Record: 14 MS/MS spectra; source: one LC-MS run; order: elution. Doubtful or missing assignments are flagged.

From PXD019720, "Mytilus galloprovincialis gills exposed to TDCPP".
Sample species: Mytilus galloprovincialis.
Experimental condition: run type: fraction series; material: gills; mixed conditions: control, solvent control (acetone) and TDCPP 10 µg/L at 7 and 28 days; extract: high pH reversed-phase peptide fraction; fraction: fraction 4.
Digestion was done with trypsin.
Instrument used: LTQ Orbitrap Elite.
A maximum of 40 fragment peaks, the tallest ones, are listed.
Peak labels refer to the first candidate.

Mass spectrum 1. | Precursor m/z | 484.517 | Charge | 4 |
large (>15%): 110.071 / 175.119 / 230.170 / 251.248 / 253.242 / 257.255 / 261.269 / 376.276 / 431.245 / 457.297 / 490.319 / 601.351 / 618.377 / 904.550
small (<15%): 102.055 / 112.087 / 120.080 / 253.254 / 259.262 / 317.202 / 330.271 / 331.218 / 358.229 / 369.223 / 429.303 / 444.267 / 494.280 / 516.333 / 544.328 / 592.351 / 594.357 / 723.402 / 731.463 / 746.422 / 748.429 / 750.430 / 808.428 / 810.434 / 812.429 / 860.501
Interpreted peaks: 175.12 = y1 +R, 331.22 = y2 +R, 317.20 = b1 +(tmt)-S, 431.25 = b2 +N, 544.33 = b3 +L, 601.35 = b4 +G, 516.33 = a3, 102.06 = imm E, 112.09 = imm R-NH3, 230.17 = tag ion
Ranked matches:
* (tmt)-SNLGK(tmt)EEEMQRR - 90%

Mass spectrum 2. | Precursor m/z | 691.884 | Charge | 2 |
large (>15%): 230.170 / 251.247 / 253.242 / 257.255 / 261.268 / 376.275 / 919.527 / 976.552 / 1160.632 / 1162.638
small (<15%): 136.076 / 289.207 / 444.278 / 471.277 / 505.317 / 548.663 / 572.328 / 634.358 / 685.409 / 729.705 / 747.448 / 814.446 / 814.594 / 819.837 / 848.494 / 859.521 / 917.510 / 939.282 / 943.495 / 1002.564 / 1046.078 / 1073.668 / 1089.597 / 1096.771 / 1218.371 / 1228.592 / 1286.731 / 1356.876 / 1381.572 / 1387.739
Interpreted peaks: 376.28 = y1 +K(tmt), 505.32 = y2 +E, 634.36 = y3 +E, 747.45 = y4 +L, 848.49 = y5 +T, 919.53 = y6 +A, 1002.56 = y7-CH4SO, 471.28 = b3-CH4SO, 685.41 = b5-CH4SO, 814.45 = b6-CH4SO, 943.50 = b7-CH4SO, 289.21 = a1, 230.17 = tag ion
Ranked matches:
* (tmt)-SM(ox)ATLEEK(tmt) - 90%

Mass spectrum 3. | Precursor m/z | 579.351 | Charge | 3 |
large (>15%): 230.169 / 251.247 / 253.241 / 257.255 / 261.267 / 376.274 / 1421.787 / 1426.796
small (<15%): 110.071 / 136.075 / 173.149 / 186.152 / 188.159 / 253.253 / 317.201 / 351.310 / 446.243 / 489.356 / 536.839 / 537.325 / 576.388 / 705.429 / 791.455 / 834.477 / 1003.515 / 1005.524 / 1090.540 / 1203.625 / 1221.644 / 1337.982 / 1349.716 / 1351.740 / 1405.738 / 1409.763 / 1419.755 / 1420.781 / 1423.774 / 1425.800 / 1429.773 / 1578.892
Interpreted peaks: 376.27 = y1 +K(tmt), 489.36 = y2 +I, 576.39 = y3 +S, 705.43 = y4 +E, 834.48 = y5 +E, 317.20 = b1 +(tmt)-S, 446.24 = b2 +E, 230.17 = tag ion
Ranked matches:
* (tmt)-SEVK(tmt)EESIK(tmt) - 90%

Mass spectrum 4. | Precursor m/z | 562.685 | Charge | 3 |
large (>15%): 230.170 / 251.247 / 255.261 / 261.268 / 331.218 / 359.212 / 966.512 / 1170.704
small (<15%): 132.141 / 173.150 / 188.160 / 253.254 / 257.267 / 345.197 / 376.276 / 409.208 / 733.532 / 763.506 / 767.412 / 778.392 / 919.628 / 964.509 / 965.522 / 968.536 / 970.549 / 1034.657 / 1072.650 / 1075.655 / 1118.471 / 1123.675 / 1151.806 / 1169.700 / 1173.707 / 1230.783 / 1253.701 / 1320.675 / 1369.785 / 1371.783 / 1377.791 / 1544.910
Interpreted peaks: 376.28 = y1 +K(tmt), 733.53 = y2 +K(tmt), 919.63 = y4 +SV, 1034.66 = y5 +D, 1230.78 = y7 +PV, 359.21 = b1 +(tmt)-E, 767.41 = b5, 331.22 = a1, 230.17 = tag ion
Ranked matches:
* (tmt)-EPPVDSVK(tmt)K(tmt) - 99%

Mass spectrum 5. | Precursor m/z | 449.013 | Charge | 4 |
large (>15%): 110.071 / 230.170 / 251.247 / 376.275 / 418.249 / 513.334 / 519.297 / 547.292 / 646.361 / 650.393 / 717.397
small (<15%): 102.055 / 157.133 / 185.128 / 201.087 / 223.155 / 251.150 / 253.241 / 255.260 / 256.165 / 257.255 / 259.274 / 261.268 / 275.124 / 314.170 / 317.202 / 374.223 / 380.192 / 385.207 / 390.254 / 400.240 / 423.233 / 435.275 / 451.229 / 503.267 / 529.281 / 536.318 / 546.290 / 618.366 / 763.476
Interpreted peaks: 376.28 = y1 +K(tmt), 513.33 = y2 +H, 650.39 = y3 +H, 763.48 = y4 +I, 317.20 = b1 +(tmt)-S, 418.25 = b2 +T, 547.29 = b3 +E, 646.36 = b4 +V, 717.40 = b5 +A, 400.24 = b2-H2O, 529.28 = b3-H2O, 390.25 = a2, 519.30 = a3, 618.37 = a4, 157.13 = int. AL-CO, 185.13 = int. AL, 201.09 = int. AE, 223.16 = int. IH-CO, 251.15 = int. IH, 256.17 = int. ALA, 275.12 = int. HH, 314.17 = int. LAE, 380.19 = int. EIH, 385.21 = int. ALAE, 451.23 = int. AEIH, 102.06 = imm E, 110.07 = imm H, 230.17 = tag ion
Ranked matches:
* (tmt)-STEVALAEIHHK(tmt) - 99%

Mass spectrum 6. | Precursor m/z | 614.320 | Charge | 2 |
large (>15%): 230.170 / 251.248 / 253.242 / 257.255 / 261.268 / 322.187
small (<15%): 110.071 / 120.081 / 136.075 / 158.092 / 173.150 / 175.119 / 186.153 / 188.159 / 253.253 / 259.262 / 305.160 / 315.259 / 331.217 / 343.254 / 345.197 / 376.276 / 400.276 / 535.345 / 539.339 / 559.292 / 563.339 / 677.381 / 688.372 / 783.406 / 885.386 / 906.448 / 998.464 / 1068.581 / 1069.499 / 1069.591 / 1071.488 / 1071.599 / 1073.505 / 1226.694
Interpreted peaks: 175.12 = y1 +R, 322.19 = y2 +F, 885.39 = y7, 343.25 = b1 +(tmt)-L, 400.28 = b2 +G, 563.34 = b3 +Y, 677.38 = b4 +N, 906.45 = b6 +ND, 158.09 = y1-NH3, 305.16 = y2-NH3, 315.26 = a1, 535.35 = a3, 120.08 = imm F, 136.08 = imm Y, 230.17 = tag ion
Ranked matches:
* (tmt)-LGYNNDFR - 99%

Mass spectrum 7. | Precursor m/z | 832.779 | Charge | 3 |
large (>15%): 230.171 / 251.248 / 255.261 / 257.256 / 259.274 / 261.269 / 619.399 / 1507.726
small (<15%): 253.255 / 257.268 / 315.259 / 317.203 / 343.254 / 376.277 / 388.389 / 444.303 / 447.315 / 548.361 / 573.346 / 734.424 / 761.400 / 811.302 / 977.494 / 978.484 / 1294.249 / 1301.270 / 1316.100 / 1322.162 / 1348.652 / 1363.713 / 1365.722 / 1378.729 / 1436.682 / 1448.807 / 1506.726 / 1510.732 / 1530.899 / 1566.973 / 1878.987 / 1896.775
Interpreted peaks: 376.28 = y1 +K(tmt), 447.32 = y2 +A, 548.36 = y3 +T, 619.40 = y4 +A, 734.42 = y5 +D, 1448.81 = y10, 343.25 = b1 +(tmt)-L, 444.30 = b2 +T, 573.35 = b3 +E, 315.26 = a1, 230.17 = tag ion
Ranked matches:
* (tmt)-LTEMGTDAGGK(tmt)QDDATAK(tmt) - 99%

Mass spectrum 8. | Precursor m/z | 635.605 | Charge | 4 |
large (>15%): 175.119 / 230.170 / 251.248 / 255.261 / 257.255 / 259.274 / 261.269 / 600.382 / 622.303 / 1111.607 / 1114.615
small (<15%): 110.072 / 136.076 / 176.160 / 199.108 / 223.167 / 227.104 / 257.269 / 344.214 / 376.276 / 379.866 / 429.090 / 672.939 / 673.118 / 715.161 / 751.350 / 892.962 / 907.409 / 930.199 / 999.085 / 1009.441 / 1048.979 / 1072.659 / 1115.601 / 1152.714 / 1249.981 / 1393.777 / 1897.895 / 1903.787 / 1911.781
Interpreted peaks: 175.12 = y1 +R, 600.38 = y5, 1072.66 = y7 +K(tmt)D, 344.21 = b1 +(tmt)-N, 622.30 = b3 +YD, 751.35 = b4 +E, 1009.44 = b6 +EE, 136.08 = imm Y, 230.17 = tag ion
Ranked matches:
* (tmt)-NYDEEETK(tmt)K(tmt)DIQALR - 99%

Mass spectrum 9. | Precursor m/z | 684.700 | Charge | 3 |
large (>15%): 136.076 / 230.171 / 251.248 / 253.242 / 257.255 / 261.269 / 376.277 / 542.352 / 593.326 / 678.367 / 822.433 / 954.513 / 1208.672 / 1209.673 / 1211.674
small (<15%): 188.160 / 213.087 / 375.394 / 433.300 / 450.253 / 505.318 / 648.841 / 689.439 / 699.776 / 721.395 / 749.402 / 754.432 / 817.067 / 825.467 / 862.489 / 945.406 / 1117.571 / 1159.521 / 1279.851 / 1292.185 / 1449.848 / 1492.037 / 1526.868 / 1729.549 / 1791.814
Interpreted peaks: 376.28 = y1 +K(tmt), 433.30 = y2 +G, 593.33 = y3 +C(cam), 721.40 = y4 +Q, 822.43 = y5 +T, 542.35 = b3 +(tmt)-VVN, 754.43 = b5 +PD, 825.47 = b6 +A, 954.51 = b7 +E, 1117.57 = b8 +Y, 136.08 = imm Y, 230.17 = tag ion
Ranked matches:
* (tmt)-VVNPDAEYLTQC(cam)GK(tmt) - 99%
Likely interfering peptide: (tmt)-GYLDAIEK(tmt), 2+, precursor 683.90. Ions: 450.25 = b2, 505.32 = y2, 678.37 = b4, 689.44 = y4, 749.40 = b5, 862.49 = b6

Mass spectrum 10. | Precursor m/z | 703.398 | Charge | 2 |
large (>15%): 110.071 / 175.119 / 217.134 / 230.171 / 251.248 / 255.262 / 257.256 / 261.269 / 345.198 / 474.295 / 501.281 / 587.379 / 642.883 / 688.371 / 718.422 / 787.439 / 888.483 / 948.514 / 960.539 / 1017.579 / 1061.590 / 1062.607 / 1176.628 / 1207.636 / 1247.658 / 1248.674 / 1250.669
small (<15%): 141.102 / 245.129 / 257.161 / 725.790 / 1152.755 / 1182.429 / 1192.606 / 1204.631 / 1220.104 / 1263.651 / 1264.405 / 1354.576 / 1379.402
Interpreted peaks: 175.12 = y1 +R, 718.42 = y6, 948.51 = y8 +TE, 1061.59 = y9 +I, 345.20 = b1 +(tmt)-D, 688.37 = b4 +ITE, 787.44 = b5 +V, 888.48 = b6 +T, 257.16 = y2-NH3, 501.28 = y4-NH3, 230.17 = tag ion
Ranked matches:
* (tmt)-DITEVTPFVR - 99%

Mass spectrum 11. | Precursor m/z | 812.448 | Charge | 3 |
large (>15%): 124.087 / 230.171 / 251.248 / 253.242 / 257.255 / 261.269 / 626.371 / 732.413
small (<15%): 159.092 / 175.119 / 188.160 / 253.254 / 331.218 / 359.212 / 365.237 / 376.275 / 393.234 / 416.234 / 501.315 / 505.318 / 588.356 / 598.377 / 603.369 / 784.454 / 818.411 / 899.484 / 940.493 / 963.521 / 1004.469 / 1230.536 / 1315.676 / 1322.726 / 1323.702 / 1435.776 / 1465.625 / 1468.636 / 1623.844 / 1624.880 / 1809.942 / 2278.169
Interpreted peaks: 376.28 = y1 +K(tmt), 505.32 = y2 +E, 1322.73 = y7, 359.21 = b1 +(tmt)-E, 416.23 = b2 +G, 626.37 = b4 +PL, 899.48 = b6 +WS, 1315.68 = b10, 331.22 = a1, 598.38 = a4, 159.09 = imm W, 230.17 = tag ion
Ranked matches:
* (tmt)-EGPLWSTLSDEEK(tmt)EK(tmt) - 90%

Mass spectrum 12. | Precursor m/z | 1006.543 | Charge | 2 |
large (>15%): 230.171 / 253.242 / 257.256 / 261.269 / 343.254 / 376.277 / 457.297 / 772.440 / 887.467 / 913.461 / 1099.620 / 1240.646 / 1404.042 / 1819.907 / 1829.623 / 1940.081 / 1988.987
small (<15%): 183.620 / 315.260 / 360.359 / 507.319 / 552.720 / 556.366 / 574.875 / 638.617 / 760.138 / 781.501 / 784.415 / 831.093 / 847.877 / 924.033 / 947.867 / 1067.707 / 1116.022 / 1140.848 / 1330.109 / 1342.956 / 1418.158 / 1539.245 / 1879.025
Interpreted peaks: 376.28 = y1 +K(tmt), 507.32 = y2 +M, 913.46 = y5 +NEY, 1240.65 = y8 +DIV, 343.25 = b1 +(tmt)-L, 457.30 = b2 +N, 556.37 = b3 +V, 772.44 = b5 +TD, 887.47 = b6 +D, 1099.62 = b8 +IV, 315.26 = a1, 230.17 = tag ion
Ranked matches:
* (tmt)-LNVTDDIVNEYMK(tmt) - 99%

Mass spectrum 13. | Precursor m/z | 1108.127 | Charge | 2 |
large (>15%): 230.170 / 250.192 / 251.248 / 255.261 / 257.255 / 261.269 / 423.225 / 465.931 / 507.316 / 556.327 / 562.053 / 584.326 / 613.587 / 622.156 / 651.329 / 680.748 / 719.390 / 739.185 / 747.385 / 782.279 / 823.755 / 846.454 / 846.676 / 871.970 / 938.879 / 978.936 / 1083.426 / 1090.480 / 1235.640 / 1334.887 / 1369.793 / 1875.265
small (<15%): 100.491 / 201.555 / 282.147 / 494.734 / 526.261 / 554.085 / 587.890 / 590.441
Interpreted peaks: 507.32 = y2 +MK(tmt), 1369.79 = y10, 584.33 = b4, 747.39 = b5 +Y, 846.45 = b6 +V, 556.33 = a4, 719.39 = a5, 423.23 = int. PPVE, 651.33 = int. PPVEVE, 230.17 = tag ion
Ranked matches:
* (tmt)-GPAEYVPPVEVEVIMK(tmt) - 90%

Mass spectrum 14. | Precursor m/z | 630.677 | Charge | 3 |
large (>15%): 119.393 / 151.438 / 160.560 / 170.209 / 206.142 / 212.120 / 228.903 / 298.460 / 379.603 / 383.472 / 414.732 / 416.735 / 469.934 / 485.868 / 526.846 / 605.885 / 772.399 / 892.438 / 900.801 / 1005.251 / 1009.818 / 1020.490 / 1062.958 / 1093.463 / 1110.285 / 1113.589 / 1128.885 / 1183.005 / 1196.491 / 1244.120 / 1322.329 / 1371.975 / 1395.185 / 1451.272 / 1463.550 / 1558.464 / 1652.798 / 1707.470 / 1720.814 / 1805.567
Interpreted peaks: 892.44 = y7, 772.40 = b5, 1113.59 = b8 +ILD
Ranked matches:
* (tmt)-QLEGDILDVNEIFR - 60%